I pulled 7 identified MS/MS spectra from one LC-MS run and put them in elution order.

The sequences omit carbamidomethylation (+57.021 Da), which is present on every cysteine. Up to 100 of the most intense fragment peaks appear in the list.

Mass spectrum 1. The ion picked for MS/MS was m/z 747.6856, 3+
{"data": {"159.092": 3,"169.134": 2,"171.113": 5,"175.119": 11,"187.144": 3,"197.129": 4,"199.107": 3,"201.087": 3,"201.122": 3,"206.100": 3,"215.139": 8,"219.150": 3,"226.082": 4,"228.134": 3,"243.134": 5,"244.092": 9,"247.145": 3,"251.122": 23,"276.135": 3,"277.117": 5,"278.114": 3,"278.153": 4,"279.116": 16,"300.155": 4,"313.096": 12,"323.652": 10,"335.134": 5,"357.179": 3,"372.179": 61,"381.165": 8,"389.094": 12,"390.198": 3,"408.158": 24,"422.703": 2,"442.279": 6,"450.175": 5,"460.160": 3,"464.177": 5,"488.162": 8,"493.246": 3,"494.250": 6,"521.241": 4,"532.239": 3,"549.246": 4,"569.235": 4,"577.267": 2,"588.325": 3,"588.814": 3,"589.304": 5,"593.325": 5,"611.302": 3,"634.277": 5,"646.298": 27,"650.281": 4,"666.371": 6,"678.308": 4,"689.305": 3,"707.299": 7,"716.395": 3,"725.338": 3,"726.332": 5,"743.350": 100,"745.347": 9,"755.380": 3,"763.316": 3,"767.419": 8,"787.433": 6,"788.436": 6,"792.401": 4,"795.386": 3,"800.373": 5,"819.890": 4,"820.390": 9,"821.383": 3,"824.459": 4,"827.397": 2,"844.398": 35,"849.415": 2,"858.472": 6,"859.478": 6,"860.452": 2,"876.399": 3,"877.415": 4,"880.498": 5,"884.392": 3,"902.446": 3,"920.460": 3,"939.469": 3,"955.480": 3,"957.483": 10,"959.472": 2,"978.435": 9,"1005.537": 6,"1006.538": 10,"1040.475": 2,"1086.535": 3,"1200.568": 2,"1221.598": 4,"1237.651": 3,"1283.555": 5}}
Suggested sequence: MFEIEGIGYNELTPPVCDR selected as M+1
Probability: 99%
Explained intensity: 63%; Bond coverage: 14 of 18; Organism: Psylliodes chrysocephalus; Residues the ladder does not order: M1-F2, G6-I7, N10-E11, C17-D18
Peaks accounted for:
169.134,internal-PV-CO
171.113,internal-GI
175.119,y1
187.144,internal-LT-CO
197.129,internal-PV
199.107,internal-TP
215.139,internal-LT
226.082,internal-NE-H2O
228.134,internal-GIG
243.134,internal-EI
244.092,internal-NE
251.122,a2
277.117,internal-FE
278.114,internal-YN
279.116,b2
300.155,internal-IEG
323.652,y5++
335.134,internal-GYN
357.179,internal-NEL
372.179,y6++
408.158,b3
422.703,y7++
450.175,y3
464.177,internal-GYNE
493.246,a4
521.241,b4
549.246,y4
569.235,internal-PPVCD
646.298,y5
650.281,b5
725.338,y6-H2O
743.350,y6
792.401,a7
820.390,b7
844.398,y7
849.415,a8
877.415,b8
939.469,y8-H2O
957.483,y8
1040.475,b9
1200.568,y10
1283.555,b11

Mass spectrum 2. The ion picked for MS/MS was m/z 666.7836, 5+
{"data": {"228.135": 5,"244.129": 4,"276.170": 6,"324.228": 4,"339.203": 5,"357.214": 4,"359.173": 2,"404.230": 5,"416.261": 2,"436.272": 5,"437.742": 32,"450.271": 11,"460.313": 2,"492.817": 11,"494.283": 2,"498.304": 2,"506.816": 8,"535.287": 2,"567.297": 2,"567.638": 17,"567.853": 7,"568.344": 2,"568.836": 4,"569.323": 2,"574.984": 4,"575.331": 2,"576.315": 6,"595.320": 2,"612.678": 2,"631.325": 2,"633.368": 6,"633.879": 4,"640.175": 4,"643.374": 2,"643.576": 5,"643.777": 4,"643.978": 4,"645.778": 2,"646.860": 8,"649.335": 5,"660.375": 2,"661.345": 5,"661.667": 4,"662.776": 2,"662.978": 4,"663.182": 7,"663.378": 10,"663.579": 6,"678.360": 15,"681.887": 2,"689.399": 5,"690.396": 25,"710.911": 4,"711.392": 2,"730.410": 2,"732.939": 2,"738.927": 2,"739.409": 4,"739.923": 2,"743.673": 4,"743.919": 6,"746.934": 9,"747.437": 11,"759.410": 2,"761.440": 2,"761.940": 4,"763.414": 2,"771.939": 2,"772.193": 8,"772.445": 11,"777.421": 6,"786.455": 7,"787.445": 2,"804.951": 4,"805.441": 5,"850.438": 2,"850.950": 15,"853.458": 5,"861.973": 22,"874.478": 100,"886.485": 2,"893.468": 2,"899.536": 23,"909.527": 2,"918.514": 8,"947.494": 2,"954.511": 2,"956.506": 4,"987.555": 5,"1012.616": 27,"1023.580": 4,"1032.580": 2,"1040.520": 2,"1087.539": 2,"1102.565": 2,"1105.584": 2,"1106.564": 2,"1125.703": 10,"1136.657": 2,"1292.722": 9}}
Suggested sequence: DKLNALRPLLMNIINSTKPLQEHLDISLK selected as M+2
Probability: 99%
Explained intensity: 30%; Bond coverage: 13 of 28; Organism: Psylliodes chrysocephalus; Residues the ladder does not order: N4-L10, P19-D25, I26-K29
Peaks accounted for:
244.129,b2
324.228,internal-PLL
339.203,b3-H2O
357.214,b3
359.173,internal-LMN
460.313,y4
567.853,b10++
574.984,y15+++
612.678,y16+++
633.368,b11++
643.374,y28^5
643.576,y28^5 M+1
643.777,y28^5 M+2
643.978,y28^5 M+3
646.860,y11++
662.776,p-H2O^5
662.978,p-NH3^5
663.182,p-NH3^5 M+1
663.378,p-NH3^5 M+2
663.579,p-NH3^5 M+3
681.887,b12-NH3++
690.396,b12++
710.911,y12++
746.934,b13++
747.437,b13++ M+1
761.440,y13++
761.940,y13++ M+1
804.951,y14++
853.458,y15-NH3++
861.973,y15++
918.514,y16++
1292.722,y11

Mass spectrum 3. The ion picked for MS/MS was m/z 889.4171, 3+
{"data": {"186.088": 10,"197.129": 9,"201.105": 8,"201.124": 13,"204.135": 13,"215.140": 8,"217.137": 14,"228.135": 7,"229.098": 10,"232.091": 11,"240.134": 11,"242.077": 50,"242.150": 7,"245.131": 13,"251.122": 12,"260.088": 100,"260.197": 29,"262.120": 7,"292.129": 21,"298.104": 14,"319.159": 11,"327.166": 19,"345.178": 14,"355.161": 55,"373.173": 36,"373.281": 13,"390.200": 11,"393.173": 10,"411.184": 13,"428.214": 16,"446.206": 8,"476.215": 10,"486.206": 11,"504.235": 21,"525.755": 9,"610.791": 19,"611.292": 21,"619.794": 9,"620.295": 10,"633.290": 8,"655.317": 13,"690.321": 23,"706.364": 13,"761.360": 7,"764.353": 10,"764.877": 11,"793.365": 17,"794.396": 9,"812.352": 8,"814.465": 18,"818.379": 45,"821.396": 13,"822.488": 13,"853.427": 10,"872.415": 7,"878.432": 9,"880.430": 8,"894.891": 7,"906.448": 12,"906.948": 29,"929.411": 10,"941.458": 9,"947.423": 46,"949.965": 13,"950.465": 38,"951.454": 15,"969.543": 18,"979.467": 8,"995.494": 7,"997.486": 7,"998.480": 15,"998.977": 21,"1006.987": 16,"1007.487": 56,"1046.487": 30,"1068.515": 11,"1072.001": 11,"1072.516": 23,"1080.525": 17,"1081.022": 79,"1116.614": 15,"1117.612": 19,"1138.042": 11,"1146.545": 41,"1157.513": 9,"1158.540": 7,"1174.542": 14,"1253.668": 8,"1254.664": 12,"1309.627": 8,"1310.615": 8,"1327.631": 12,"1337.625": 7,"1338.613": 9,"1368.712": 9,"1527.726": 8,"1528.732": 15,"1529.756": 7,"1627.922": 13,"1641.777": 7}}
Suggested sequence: FPSNFLFGSATSAYQVEGAWNADGK selected as M+2
Probability: 99%
Explained intensity: 26%; Bond coverage: 17 of 24; Organism: Psylliodes chrysocephalus; Residues the ladder does not order: F1-P2, S3-N4, F5-L6, G8-S9, T11-A13, G24-K25
Peaks accounted for:
204.135,y2
217.137,a2
245.131,b2
292.129,internal-FGS
319.159,y3
373.173,y4-NH3
390.200,y4
446.206,b4
504.235,y5
690.321,y6
706.364,b6
761.360,y7
818.379,y8
853.427,b7
929.411,y9-H2O
947.423,y9
979.467,b9-H2O
997.486,b9
1046.487,y10
1068.515,b10
1157.513,y11-NH3
1158.540,y22-NH3++
1174.542,y11
1309.627,b13-H2O
1310.615,b13-NH3
1327.631,b13
1337.625,y12

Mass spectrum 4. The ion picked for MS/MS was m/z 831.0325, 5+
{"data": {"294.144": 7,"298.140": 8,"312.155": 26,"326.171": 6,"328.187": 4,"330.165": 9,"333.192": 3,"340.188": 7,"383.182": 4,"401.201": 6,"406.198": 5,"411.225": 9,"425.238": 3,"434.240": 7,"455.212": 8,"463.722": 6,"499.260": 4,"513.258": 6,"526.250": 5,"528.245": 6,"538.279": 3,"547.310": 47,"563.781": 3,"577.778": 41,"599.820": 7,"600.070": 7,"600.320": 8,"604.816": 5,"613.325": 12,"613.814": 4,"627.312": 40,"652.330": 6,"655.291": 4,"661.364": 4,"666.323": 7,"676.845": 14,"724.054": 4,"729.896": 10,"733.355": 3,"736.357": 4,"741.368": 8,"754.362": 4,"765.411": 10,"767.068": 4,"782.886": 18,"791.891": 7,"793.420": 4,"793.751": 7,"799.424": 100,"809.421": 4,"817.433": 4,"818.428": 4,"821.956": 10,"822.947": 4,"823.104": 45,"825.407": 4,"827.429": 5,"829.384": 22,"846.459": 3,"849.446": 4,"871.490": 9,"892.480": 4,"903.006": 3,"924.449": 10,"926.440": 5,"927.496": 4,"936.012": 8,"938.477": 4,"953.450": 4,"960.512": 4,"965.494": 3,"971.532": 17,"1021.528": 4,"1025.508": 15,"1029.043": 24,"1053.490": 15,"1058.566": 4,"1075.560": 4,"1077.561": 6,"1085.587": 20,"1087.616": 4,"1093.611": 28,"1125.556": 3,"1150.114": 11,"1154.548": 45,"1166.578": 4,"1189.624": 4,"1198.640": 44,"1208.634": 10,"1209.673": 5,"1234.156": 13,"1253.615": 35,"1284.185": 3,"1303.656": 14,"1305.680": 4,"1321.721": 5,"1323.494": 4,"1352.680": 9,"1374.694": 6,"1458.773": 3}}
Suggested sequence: VSNIHDYPVEVVETVAPEIDAEVLAHIDPNLRPPGNTK selected as M+3
Probability: 99%
Explained intensity: 77%; Bond coverage: 24 of 37; Organism: Psylliodes chrysocephalus; Residues the ladder does not order: V1-D6, P29-R32, P33-K38
Peaks accounted for:
298.140,internal-APE
312.155,internal-VET-H2O
326.171,internal-PVE
328.187,internal-VEV
330.165,internal-VET
340.188,internal-PEI
401.201,internal-ETVA
411.225,internal-APEI
425.238,internal-PVEV
455.212,b8-NH3++
463.722,b8++
513.258,b9++
526.250,internal-PEIDA
547.310,y10++
577.778,b10++
604.816,y11++
613.325,y6
627.312,b11++
655.291,internal-PEIDAE
661.364,y12++
666.323,b6
676.845,b12++
724.054,y20+++
729.896,y13++
741.368,b13++
765.411,y14++
767.068,y21+++
782.886,b14-H2O++
791.891,b14++
799.424,y22+++
821.956,y15++
823.104,y23+++
829.384,b7
871.490,y16++
926.440,b8
927.496,y17-NH3++
936.012,y17++
971.532,y18++
1025.508,b9
1029.043,y19++
1085.587,y20++
1093.611,y10
1150.114,y21++
1154.548,b10
1189.624,y22-H2O++
1198.640,y22++
1208.634,y11
1234.156,y23++
1253.615,b11
1321.721,y12
1352.680,b12
1458.773,y13

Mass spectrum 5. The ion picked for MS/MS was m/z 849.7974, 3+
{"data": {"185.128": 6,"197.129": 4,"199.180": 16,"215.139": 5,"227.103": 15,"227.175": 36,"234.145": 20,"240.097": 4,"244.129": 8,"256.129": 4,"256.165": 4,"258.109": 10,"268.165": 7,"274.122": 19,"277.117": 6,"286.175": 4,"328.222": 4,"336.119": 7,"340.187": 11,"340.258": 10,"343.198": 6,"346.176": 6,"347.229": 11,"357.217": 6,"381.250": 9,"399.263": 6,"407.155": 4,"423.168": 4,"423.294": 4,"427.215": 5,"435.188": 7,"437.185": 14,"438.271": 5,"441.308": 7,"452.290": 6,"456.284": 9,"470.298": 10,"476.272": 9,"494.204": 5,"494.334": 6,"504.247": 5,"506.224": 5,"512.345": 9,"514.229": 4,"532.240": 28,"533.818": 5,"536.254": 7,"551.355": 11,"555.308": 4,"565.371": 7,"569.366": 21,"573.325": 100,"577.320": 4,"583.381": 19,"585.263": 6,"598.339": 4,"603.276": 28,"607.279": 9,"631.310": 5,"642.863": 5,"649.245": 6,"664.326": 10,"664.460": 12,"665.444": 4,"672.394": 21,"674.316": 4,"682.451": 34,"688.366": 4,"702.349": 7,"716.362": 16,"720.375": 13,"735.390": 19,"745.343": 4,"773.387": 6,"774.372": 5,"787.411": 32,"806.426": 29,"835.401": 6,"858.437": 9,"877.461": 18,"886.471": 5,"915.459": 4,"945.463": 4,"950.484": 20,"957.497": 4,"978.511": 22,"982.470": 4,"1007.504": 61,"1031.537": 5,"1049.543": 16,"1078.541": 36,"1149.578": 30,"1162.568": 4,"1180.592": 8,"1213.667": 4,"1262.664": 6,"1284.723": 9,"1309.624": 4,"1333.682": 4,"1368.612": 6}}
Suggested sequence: LLLTAAVPASFEAIAAGYDVPEISK selected as M+1
Probability: 99%
Explained intensity: 57%; Bond coverage: 16 of 24; Organism: Psylliodes chrysocephalus; Residues the ladder does not order: P8-A13, Y18-D19, S24-K25
Peaks accounted for:
185.128,internal-AI
197.129,internal-VP
199.180,a2
215.139,internal-LT
227.103,internal-PE
227.175,b2
234.145,y2
244.129,internal-TAA
256.129,internal-PAS
256.165,internal-AIA
268.165,internal-AVP
277.117,internal-FE
286.175,internal-LTA
328.222,internal-LLT
336.119,internal-GYD
340.187,internal-PEI
340.258,b3
343.198,internal-TAAV
347.229,y3
399.263,internal-LLTA
407.155,internal-AGYD
423.294,b4-H2O
427.215,internal-PEIS
435.188,internal-ASFE
441.308,b4
476.272,y4
494.334,b5-H2O
512.345,b5
532.240,internal-PASFE
555.308,y5-H2O
565.371,b6-H2O
573.325,y5
583.381,b6
603.276,internal-PASFEA
672.394,y6
682.451,b7
950.484,y8
1007.504,y9
1078.541,y10
1149.578,y11
1262.664,y12
1284.723,b13

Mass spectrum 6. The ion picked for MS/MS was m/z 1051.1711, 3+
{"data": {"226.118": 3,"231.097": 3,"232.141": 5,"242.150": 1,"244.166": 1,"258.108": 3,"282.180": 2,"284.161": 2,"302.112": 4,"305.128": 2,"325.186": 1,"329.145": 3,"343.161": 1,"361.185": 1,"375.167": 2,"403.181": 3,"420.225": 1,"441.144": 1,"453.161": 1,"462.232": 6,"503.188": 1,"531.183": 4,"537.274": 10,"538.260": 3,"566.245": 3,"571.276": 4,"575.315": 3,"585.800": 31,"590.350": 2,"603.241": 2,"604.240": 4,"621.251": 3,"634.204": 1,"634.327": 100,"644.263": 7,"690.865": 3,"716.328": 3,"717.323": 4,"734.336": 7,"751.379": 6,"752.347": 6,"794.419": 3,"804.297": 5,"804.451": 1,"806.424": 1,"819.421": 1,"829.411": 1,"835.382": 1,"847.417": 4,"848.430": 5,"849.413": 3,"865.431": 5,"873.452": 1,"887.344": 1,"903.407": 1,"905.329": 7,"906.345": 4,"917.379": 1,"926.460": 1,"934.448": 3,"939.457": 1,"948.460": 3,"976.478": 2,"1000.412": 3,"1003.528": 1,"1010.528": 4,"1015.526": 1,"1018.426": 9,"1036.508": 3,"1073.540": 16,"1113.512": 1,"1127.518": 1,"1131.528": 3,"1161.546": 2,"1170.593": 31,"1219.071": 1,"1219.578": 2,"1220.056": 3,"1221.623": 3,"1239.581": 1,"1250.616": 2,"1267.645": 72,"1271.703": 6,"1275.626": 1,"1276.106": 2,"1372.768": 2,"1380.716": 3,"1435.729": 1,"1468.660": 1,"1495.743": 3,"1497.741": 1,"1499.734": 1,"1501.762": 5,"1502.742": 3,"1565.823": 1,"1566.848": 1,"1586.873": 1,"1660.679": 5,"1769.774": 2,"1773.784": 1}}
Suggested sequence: LSSDYSVITCLGGDWDLPPPQCLLTEGR selected as M+2
Probability: 99%
Explained intensity: 67%; Bond coverage: 17 of 27; Organism: Psylliodes chrysocephalus; Residues the ladder does not order: L1-D4, S6-V7, T9-L11, G12-D14, C22-L23, G27-R28
Peaks accounted for:
226.118,internal-PQ
231.097,internal-TE
232.141,y2
302.112,internal-DW
343.161,internal-LGGD
361.185,y3
375.167,internal-ITC
403.181,b4
420.225,internal-PPPQ
453.161,internal-SSDY
462.232,y4
537.274,y9++
566.245,b5
575.315,y5
585.800,y10++
634.327,y11++
690.865,y12++
734.336,b7-H2O
752.347,b7
847.417,b8-H2O
848.430,y7
865.431,b8
948.460,b9-H2O
976.478,y8
1073.540,y9
1170.593,y10
1239.581,b11
1250.616,y11-NH3
1267.645,y11
1380.716,y12
1468.660,b14
1495.743,y13
1769.774,b16

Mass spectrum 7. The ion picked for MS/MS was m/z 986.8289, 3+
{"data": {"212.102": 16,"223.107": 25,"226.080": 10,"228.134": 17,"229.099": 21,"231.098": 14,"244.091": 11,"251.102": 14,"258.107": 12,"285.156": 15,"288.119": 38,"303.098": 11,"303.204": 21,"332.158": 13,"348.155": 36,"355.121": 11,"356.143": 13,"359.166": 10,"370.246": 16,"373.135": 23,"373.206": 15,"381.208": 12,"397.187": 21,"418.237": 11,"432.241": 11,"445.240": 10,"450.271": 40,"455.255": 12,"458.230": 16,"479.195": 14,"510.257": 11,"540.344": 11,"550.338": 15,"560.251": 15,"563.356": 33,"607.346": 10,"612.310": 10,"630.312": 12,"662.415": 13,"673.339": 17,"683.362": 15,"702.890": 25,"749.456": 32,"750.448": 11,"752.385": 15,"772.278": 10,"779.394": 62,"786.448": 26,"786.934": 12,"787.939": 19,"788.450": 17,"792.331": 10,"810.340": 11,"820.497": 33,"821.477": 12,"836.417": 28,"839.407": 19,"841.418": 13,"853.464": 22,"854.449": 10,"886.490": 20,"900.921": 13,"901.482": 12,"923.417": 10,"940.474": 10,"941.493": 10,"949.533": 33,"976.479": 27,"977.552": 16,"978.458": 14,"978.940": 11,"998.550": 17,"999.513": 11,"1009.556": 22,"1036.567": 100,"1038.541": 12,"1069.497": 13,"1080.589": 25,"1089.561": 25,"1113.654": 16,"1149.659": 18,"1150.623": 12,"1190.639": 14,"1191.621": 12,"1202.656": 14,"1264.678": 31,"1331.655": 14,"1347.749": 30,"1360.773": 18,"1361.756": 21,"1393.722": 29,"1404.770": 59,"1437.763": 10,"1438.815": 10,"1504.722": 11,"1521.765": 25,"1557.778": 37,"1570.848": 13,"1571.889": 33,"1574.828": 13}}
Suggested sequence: SYPMPAYINAGATVQEDISEASVIFGVK selected as M+1
Probability: 98%
Explained intensity: 36%; Bond coverage: 17 of 27; Organism: Psylliodes chrysocephalus; Residues the ladder does not order: S1-Y2, A6-Y7, I8-V14, G26-K28
Peaks accounted for:
223.107,a2
251.102,b2
288.119,internal-SEA
303.204,y3
332.158,internal-PAY
348.155,b3
373.135,internal-QED
397.187,internal-PMPA
450.271,y4
479.195,b4
560.251,internal-PMPAY
563.356,y5
662.415,y6
673.339,internal-PMPAYI
749.456,y7
752.385,y14-H2O++
792.331,b7-H2O
810.340,b7
820.497,y8
949.533,y9
1036.567,y10
1149.659,y11
1191.621,y23++
1264.678,y12
1393.722,y13
1521.765,y14

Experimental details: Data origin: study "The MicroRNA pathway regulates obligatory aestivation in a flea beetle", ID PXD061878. The specimen is from Psylliodes chrysocephalus. Sample details: material: whole body, adult females (pool of 4). Protease for the digest: trypsin. Data were collected with HCD fragmentation on Q Exactive.